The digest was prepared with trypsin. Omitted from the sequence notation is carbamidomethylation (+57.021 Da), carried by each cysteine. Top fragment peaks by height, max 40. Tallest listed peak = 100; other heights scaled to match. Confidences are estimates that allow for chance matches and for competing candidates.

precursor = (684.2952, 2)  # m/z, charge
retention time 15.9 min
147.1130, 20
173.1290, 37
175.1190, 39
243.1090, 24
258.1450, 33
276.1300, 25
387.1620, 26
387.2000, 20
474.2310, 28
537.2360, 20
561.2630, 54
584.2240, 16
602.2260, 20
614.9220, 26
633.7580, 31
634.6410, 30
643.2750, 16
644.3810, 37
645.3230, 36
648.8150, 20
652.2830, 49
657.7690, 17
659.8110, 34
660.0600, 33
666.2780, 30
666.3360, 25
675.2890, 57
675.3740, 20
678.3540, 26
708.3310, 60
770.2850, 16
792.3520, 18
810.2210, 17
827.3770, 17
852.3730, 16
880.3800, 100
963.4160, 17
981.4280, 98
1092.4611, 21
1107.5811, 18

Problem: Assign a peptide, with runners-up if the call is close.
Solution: SGNQTGDFSSPDR (high)

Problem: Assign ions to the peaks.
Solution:
mz,ion
880.38,y8
981.43,y9
708.33,y6
675.29,precursor-H2O²⁺
561.26,y5
175.12,y1
474.23,y4
387.16,b4
243.11,int NQ
1092.46,y10-NH3
387.20,y3
963.42,y9-H2O

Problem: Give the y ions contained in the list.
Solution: y1, y3, y4, y5, y6, y8 and y9.